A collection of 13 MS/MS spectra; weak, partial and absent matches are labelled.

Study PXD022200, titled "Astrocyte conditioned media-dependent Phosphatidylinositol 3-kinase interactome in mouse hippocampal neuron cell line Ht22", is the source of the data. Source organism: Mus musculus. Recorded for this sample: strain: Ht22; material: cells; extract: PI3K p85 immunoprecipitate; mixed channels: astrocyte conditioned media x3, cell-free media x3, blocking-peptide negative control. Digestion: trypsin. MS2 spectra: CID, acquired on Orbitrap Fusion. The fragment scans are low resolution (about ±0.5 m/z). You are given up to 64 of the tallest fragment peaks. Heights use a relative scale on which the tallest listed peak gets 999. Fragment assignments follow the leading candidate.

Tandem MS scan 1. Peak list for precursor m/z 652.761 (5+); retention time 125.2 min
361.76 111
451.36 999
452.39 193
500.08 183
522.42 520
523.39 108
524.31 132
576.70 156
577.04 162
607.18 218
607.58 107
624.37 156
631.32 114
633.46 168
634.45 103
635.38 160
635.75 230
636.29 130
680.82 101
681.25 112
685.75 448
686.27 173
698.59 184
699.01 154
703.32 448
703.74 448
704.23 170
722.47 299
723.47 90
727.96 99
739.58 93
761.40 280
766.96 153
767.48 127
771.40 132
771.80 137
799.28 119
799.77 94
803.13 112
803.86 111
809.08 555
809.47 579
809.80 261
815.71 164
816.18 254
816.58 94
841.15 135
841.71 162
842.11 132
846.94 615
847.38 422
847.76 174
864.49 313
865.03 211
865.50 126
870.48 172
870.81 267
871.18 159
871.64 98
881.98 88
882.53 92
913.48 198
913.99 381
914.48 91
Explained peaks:
451.36	y1 +K[+304.2054]
522.42	y2 +A
722.47	y4 +AE
766.96	y12²⁺
881.98	y14²⁺ +DD
624.37	b3 +[+304.2054]-N[+0.9840]GF
864.49	b10²⁺
452.39	y1 isotope
523.39	y2 isotope
723.47	y4 isotope
Possible sequences:
1. [+304.2054]-N[+0.9840]GFIQSLK[+304.2054]DDPSQSANLLAEAK[+304.2054], fair, 80%
2. another sequence or form, speculative, 20%

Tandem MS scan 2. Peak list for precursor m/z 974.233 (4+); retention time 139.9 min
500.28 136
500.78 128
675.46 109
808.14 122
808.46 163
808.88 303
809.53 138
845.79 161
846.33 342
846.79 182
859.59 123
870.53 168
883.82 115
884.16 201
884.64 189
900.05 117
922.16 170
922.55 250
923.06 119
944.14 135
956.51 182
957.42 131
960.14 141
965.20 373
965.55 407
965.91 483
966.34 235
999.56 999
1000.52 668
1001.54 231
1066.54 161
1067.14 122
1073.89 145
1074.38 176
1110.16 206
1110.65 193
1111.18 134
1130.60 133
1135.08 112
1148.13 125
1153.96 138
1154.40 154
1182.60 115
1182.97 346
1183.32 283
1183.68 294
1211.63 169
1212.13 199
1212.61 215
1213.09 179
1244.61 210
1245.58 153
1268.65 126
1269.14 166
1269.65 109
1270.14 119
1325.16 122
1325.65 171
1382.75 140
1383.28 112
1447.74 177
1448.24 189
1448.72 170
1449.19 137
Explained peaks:
675.46	y5
999.56	y8 +PNL
500.28	y8²⁺
1130.60	y9 +M
1244.61	y10 +N
900.05	b10²⁺
1066.54	b13²⁺ +N[+0.9840]AF
1148.13	b14²⁺ +Y
1212.61	b15²⁺ +E
1269.14	b16²⁺ +I
1325.65	b17²⁺ +L
1382.75	b18²⁺ +N
1448.24	b19²⁺ or y21-H2O²⁺
1000.52	y8 isotope
1245.58	y10 isotope
Possible sequences:
1. [+304.2054]-ADNN[+0.9840]FNK[+304.2054]EQQN[+0.9840]AFYEILNMPNLNEEQR, speculative, 10%
2. [+304.2054]-ADN[+0.9840]NFNK[+304.2054]EQQN[+0.9840]AFYEILNMPNLNEEQR, speculative, 10%
3. [+304.2054]-ADNNFN[+0.9840]K[+304.2054]EQQN[+0.9840]AFYEILNMPNLNEEQR, speculative, 10%
4. [+304.2054]-ADNNFNK[+304.2054]EQQ[+0.9840]N[+0.9840]AFYEILNMPNLNEEQR, speculative, 10%
5. another sequence or form, tentative, 60%

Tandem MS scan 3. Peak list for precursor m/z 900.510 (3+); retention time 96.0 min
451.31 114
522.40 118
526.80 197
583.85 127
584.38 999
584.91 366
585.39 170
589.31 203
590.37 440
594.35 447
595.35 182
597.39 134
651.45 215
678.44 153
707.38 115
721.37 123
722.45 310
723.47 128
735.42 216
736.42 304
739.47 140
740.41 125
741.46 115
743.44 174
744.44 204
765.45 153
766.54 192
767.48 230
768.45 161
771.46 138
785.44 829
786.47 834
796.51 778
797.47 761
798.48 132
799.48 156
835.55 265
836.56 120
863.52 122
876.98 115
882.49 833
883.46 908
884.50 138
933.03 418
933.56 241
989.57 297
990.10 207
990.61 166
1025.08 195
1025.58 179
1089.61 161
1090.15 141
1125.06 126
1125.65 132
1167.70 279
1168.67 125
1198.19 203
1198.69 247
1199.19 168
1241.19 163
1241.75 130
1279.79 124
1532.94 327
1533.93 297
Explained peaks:
451.31	y1 +K[+304.2054]
522.40	y2 +A
651.45	y3 +E
722.45	y4 +A
835.55	y5 +L
1532.94	y12
526.80	b4²⁺
1167.70	b5 +D
584.38	b5²⁺
933.03	b12²⁺
989.57	b13²⁺ +L
1025.08	b14²⁺ +A
1125.06	b16²⁺ +EA
723.47	y4 isotope
836.56	y5 isotope
1168.67	b5 isotope
1533.93	y12 isotope
Possible sequences:
1. [+304.2054]-SLK[+304.2054]DDPSQSANLLAEAK[+304.2054], firm, 99%

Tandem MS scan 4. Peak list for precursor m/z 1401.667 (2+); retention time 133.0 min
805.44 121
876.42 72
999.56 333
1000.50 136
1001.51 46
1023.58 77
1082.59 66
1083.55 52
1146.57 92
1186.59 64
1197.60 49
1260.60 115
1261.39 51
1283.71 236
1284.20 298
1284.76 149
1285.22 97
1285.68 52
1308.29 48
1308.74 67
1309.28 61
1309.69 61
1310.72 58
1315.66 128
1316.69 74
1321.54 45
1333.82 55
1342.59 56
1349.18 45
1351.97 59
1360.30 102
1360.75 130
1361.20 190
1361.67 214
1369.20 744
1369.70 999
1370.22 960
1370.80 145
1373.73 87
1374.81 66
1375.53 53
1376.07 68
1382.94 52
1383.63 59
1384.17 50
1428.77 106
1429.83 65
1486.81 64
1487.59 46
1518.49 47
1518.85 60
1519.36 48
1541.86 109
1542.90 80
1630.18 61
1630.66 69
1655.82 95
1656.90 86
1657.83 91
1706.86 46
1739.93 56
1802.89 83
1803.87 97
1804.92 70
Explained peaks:
999.56	y8
1146.57	y9 +M[+15.9949]
1260.60	y10 +N
1373.73	y11 +L
1486.81	y12 +I
805.44	b4
876.42	b5 +A
1023.58	b6 +F
1186.59	b7 +Y
1315.66	b8 +E
1428.77	b9 +I
1541.86	b10 +L
1655.82	b11 +N
1802.89	b12 +M[+15.9949]
1000.50	y8 isotope
1316.69	b8 isotope
1374.81	y11 isotope
1429.83	b9 isotope
1542.90	b10 isotope
1656.90	b11 isotope
1803.87	b12 isotope
Possible sequences:
1. [+304.2054]-EQQN[+0.9840]AFYEILNM[+15.9949]PNLNEEQR at M+1, tentative, 55%
2. [+304.2054]-EQQ[+0.9840]NAFYEILNM[+15.9949]PNLNEEQR at M+1, speculative, 10%
3. another sequence or form, speculative, 35%

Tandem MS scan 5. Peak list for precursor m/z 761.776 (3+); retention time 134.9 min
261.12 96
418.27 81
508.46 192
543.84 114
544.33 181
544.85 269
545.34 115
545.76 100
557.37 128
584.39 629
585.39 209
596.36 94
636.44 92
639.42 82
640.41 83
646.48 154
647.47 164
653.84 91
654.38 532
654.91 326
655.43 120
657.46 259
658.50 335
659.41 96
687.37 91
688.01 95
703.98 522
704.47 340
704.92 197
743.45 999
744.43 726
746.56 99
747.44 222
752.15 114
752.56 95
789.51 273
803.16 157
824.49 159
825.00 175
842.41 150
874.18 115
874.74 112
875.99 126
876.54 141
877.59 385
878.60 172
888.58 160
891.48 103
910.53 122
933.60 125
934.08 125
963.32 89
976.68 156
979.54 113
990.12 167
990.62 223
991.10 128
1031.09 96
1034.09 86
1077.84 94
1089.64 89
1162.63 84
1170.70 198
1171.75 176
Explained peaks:
508.46	y2 +GK[+304.2054]
636.44	y3 +Q
877.59	y5 +IQ
976.68	y6 +V
557.37	y7²⁺ +H
687.37	y9²⁺ +FI
933.60	y13²⁺
418.27	b1 +[+304.2054]-I
910.53	b5
1170.70	b7 +FI
654.38	b8²⁺ +H
703.98	b9²⁺ +V
824.49	b11²⁺ +IQ
888.58	b12²⁺ +Q
746.56	y4-H2O
747.44	y4-NH3
878.60	y5 isotope
1171.75	b7 isotope
Possible sequences:
1. [+304.2054]-ILTYDFIHVIQQGK[+304.2054], firm, 99%

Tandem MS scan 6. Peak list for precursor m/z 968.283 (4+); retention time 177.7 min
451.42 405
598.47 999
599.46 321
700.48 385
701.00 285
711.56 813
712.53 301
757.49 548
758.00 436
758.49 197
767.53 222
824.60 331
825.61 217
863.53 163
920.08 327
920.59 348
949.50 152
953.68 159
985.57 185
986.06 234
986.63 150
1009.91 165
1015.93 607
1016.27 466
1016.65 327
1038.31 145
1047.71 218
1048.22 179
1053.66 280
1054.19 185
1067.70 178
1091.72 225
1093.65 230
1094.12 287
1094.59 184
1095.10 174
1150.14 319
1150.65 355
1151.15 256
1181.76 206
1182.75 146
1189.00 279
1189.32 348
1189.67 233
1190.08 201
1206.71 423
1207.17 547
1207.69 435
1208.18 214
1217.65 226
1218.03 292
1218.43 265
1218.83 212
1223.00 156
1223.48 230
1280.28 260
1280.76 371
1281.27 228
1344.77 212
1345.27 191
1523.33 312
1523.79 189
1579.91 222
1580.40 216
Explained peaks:
451.42	y1 +K[+304.2054]
598.47	y2 +F
711.56	y3 +I
824.60	y4 +I
953.68	y5 +E
1067.70	y6 +N
1181.76	y7 +N
1015.93	y14²⁺
700.48	b8²⁺
758.00	b9²⁺ +N[+0.9840]
920.59	b12²⁺ +PDI
986.06	b13²⁺ +M
1094.12	b15²⁺ +SE
1150.65	b16²⁺ +L
1207.17	b17²⁺ +L
1280.76	b18²⁺ +F
1344.77	b19²⁺ +Q
1523.33	b22²⁺ +NNE
1579.91	b23²⁺ +I
599.46	y2 isotope
712.53	y3 isotope
825.61	y4 isotope
1182.75	y7 isotope
Possible sequences:
1. [+304.2054]-RPLWLNWEN[+0.9840]PDIMSELLFQNNEIIFK[+304.2054] at M+1, speculative, 35%
2. [+304.2054]-RPLWLN[+0.9840]WENPDIMSELLFQNNEIIFK[+304.2054] at M+1, speculative, 20%
3. [+304.2054]-RPLWLNWENPDIMSELLFQ[+0.9840]NNEIIFK[+304.2054] at M+1, speculative, 10%
4. [+304.2054]-RPLWLNWENPDIMSELLFQN[+0.9840]NEIIFK[+304.2054] at M+1, speculative, 10%
5. another sequence or form, speculative, 25%

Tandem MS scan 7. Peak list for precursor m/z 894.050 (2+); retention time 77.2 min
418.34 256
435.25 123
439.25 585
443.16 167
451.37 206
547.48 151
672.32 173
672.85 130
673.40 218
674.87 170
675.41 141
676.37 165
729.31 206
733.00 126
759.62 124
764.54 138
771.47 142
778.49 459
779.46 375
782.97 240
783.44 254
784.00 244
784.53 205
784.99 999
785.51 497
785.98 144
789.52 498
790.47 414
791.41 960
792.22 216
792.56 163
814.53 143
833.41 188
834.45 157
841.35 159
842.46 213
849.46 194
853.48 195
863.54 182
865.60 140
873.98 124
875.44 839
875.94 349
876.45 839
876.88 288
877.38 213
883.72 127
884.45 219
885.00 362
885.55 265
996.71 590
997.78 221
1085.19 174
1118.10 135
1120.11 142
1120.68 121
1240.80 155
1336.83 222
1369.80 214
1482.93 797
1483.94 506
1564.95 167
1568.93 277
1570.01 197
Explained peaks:
451.37	y1 +K[+304.2054]
883.72	y2 +K[+304.2054]
996.71	y3 +L
1240.80	y5 +ED
1369.80	y6 +E
418.34	b1 +[+304.2054]-L
547.48	b2 +E
676.37	b3 +E
791.41	b4 +D
1336.83	b6 +LK[+304.2054]
865.60	y2-H2O
885.00	parent-H2O²⁺
792.22	b4 isotope
997.78	y3 isotope
Possible sequences:
1. [+304.2054]-LEEDLK[+304.2054]K[+304.2054], fair, 80%
2. another sequence or form, speculative, 20%

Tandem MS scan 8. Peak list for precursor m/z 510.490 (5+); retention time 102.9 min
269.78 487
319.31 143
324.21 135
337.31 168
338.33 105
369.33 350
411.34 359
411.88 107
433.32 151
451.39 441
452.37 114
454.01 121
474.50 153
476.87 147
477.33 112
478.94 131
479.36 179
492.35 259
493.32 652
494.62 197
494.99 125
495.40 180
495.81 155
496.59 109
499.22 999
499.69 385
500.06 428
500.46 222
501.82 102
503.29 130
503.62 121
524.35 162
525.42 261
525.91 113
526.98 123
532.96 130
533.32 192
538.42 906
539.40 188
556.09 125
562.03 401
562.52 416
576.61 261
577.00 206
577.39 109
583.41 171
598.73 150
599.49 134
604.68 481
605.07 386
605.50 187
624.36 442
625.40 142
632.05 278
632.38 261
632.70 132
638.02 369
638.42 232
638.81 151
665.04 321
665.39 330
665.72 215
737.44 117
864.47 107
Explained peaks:
451.39	y1 +K[+304.2054]
538.42	y2 +S
269.78	y2²⁺
411.34	y5²⁺ +PSV
605.07	y11³⁺
477.33	b2 +[+304.2054]-N[+0.9840]G
624.36	b3 +F
737.44	b4 +I
864.47	b10²⁺
433.32	y1-H2O or b5²⁺
533.32	b7²⁺ or y9³⁺
452.37	y1 isotope
539.40	y2 isotope
625.40	b3 isotope
Possible sequences:
1. [+304.2054]-N[+0.9840]GFIQSLK[+304.2054]DDPSVSK[+304.2054], good, 95%

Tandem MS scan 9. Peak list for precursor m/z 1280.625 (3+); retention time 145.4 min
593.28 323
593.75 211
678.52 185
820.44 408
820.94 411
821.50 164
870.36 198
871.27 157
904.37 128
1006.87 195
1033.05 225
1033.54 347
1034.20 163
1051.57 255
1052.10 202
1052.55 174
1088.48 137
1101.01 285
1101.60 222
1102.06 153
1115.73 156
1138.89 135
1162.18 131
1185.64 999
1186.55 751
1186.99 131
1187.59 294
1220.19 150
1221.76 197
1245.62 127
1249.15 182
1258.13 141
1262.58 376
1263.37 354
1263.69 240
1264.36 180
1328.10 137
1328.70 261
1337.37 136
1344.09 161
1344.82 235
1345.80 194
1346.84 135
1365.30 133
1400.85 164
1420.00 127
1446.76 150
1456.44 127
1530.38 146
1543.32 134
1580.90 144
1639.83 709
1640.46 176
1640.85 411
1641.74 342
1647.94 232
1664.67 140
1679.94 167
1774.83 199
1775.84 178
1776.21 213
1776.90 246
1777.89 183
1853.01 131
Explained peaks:
1088.48	y10
1185.64	y11 +P
593.28	y11²⁺
1639.83	y15
820.44	y15²⁺
1033.05	y20²⁺
1162.18	y22²⁺ +EE
1420.00	y27²⁺
1446.76	b11
1051.57	b18²⁺
1101.01	b19²⁺ +V
1328.10	b23²⁺
1262.58	b22-H2O²⁺
1186.55	y11 isotope
Possible sequences:
1. [+304.2054]-LGLGIDEDEVTAEEPSAAVPDEIPPLEGDEDASR, good, 90%

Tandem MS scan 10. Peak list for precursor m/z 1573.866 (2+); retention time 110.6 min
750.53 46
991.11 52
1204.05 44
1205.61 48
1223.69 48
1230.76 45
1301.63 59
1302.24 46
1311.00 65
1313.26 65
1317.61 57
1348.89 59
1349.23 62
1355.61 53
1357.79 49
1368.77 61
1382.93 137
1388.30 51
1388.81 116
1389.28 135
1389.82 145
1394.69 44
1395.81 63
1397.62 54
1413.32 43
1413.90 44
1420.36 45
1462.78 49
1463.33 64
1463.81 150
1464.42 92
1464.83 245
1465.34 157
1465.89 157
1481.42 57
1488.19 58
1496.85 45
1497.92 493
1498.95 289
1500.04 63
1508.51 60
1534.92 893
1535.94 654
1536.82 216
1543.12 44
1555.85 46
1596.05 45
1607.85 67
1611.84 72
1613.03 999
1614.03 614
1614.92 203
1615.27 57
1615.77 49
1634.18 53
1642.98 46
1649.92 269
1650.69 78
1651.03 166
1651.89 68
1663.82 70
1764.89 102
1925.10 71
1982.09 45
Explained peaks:
1534.92	y12
1649.92	y13 +D
1764.89	y14 +D
750.53	b4
1382.93	b7 +SLK[+304.2054]
1497.92	b8 +D
1613.03	b9 +D
1925.10	b12 +PSQ
1596.05	b9-NH3
1498.95	b8 isotope
1535.94	y12 isotope
1614.03	b9 isotope
Possible sequences:
1. [+304.2054]-GFIQSLK[+304.2054]DDPSQSTNVLGEAK[+304.2054], good, 90%

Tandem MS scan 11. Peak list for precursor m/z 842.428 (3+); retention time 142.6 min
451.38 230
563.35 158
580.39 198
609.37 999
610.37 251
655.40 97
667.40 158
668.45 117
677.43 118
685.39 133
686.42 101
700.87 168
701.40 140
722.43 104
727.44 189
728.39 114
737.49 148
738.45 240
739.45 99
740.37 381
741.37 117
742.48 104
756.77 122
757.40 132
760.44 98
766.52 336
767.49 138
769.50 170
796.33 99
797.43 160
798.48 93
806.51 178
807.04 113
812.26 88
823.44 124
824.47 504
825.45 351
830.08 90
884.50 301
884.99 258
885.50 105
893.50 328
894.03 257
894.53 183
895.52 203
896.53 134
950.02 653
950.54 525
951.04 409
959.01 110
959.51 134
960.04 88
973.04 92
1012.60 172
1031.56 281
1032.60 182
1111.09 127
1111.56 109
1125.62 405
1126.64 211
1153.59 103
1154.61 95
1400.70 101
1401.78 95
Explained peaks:
609.37	y5
740.37	y6 +M
1400.70	y12
700.87	y12²⁺
757.40	y13²⁺ +L
797.43	b4
884.50	b5 +S
1012.60	b6 +Q
1125.62	b7 +L
893.50	b13²⁺
959.01	b14²⁺ +M
823.44	y7-H2O
760.44	b11-H2O²⁺
950.02	b14-H2O²⁺
769.50	b11²⁺ or a4
610.37	y5 isotope
741.37	y6 isotope
798.48	b4 isotope
1126.64	b7 isotope
1401.78	y12 isotope
Possible sequences:
1. [+304.2054]-ESLYSQLPIDSFTMPSYSR, good, 90%

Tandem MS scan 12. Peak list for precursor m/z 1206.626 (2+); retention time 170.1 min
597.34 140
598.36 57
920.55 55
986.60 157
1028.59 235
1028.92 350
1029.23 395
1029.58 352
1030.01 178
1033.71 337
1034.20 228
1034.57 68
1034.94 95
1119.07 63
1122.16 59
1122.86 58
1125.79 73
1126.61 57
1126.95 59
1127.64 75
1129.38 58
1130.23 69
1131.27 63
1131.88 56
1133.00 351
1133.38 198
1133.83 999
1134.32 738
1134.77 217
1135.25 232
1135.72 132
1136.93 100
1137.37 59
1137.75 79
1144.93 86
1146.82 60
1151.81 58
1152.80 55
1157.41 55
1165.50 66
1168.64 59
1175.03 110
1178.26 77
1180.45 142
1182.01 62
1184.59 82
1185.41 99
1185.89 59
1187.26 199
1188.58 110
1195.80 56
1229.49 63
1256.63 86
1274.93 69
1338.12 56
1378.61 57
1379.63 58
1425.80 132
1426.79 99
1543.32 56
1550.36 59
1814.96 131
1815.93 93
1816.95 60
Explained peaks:
597.34	y5
986.60	y8 +IYI
1378.61	y11 +NYD
920.55	b4
1033.71	b5 +L
1425.80	b8 +NYD
1814.96	b11 +IYI
598.36	y5 isotope
1379.63	y11 isotope
1426.79	b8 isotope
1815.93	b11 isotope
Possible sequences:
1. [+304.2054]-WNEWLNYDIYIPDLPR at M+1, tentative, 40%
2. another sequence or form, tentative, 60%

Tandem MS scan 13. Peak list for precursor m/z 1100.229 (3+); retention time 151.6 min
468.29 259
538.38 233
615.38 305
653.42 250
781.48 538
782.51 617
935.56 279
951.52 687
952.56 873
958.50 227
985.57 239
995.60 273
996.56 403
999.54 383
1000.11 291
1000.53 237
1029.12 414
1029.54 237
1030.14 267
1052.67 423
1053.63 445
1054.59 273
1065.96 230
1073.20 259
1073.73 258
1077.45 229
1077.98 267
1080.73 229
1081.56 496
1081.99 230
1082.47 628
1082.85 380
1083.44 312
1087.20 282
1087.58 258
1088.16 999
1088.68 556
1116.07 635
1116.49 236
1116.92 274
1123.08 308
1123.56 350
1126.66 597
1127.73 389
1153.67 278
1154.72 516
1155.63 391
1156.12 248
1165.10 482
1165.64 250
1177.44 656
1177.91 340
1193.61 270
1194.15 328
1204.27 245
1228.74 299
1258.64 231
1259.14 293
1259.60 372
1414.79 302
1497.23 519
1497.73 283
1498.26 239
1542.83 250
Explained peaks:
538.38	y2 +SK[+304.2054]
653.42	y3 +N[+0.9840]
782.51	y4 +E
952.56	y6 +GI
1053.63	y7 +T
1154.72	y8 +T
468.29	b1 +[+304.2054]-Y
615.38	b2 +F
1126.66	b7
1542.83	b10 +TWE
1123.08	b17²⁺
1258.64	b20²⁺ +TGI
935.56	y6-NH3
999.54	b15-H2O²⁺ or a6
1054.59	y7 isotope
1127.73	b7 isotope
1155.63	y8 isotope
Possible sequences:
1. [+304.2054]-YFPDVTVTWEVDGTTQTTGIEN[+0.9840]SK[+304.2054] at M+1, fair, 70%
2. [+304.2054]-YFPDVTVTWEVDGTTQ[+0.9840]TTGIEN[+0.9840]SK[+304.2054], speculative, 5%
3. another sequence or form, speculative, 25%